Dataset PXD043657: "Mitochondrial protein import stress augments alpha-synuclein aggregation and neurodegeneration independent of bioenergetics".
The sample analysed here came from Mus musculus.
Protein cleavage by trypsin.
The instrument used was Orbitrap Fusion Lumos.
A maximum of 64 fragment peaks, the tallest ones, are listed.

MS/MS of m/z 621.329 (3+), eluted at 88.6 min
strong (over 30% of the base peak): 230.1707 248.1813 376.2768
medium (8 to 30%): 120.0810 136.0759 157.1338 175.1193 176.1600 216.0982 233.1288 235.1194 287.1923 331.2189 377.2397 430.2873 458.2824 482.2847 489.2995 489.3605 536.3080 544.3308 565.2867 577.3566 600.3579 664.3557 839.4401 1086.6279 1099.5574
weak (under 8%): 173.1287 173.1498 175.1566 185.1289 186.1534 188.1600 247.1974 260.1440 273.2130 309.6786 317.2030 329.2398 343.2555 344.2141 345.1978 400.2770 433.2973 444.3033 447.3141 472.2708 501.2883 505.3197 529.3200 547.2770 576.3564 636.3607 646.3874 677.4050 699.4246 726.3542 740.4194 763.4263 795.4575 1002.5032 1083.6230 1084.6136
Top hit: [+229.1629]-SM[+15.9949]TVVPYLEDLHGR, 0.99
Modifications: a TMT 6/10/11-plex tag on the N-terminus and oxidation on M2; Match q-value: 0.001
Peak assignments:
175.1193,y1+
482.2847,y4+
726.3542,y6+
839.4401,y7+
1002.5032,y8+
1099.5574,y9+
317.2030,b1+
565.2867,b3+
664.3557,b4+
763.4263,b5+
501.2883,b3-CH4SO+
547.2770,b3-H2O+
600.3579,b4-CH4SO+
699.4246,b5-CH4SO+
636.3607,a4+
136.0759,imm(Y)
230.1707,whole tag